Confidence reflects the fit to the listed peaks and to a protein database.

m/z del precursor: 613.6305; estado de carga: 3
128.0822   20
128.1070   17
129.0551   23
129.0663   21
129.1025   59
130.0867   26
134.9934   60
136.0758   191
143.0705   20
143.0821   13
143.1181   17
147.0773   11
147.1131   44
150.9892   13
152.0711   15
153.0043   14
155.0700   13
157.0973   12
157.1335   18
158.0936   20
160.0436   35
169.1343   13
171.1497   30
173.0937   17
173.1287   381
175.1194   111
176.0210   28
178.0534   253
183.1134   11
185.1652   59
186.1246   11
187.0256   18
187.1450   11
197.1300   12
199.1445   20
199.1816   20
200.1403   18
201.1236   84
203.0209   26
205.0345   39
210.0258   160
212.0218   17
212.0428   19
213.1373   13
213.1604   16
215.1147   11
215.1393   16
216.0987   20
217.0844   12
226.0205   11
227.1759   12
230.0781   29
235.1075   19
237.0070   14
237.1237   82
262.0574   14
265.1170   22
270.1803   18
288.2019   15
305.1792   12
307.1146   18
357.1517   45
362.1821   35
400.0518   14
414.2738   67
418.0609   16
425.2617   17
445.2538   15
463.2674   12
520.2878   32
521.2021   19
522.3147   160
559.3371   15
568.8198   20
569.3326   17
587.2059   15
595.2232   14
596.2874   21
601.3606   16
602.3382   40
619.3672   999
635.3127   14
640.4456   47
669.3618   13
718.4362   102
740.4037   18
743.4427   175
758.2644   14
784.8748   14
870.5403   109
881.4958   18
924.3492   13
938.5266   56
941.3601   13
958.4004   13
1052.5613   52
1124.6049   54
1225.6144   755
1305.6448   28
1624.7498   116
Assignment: SINDNNENGYVPPHLR
Posterior probability: 0.99
Modified residues: none | Chemical formula: C78H119N25O27 | Error: -0.6 ppm | Explained intensity: 42% | Precursor neutral mass: 1837.870 Da | Residues whose order the peaks leave open: S1-I2, N3-E7
Peak assignments: imm Y = 136.0758, y1-NH3 = 158.0936, internal VP-CO = 169.1343, a2 = 173.1287, y1 = 175.1194, b2-H2O = 183.1134, internal VP = 197.1300, b2 = 201.1236, y3++ = 213.1373, internal ND = 230.0781, y2 = 288.2019, y3 = 425.2617, internal PPHL = 445.2538, y4 = 522.3147, y5-NH3 = 602.3382, y5 = 619.3672, y6 = 718.4362, y7 = 881.4958, y8 = 938.5266, b9-NH3 = 941.3601, b9 = 958.4004, y9 = 1052.5613

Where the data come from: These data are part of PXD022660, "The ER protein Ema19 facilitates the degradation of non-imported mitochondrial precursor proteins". Species listed for the study: Chlamydomonas reinhardtii and Saccharomyces cerevisiae. The sample: material: cell lysate; medium: full medium with 2% glucose; extract: GFP-Trap co-immunoprecipitation, on-bead tryptic digest. Digestion enzyme: trypsin. Spectra were acquired on Q Exactive HF. Fragment peaks have been charge-reduced to 1+ wherever their charge could be determined.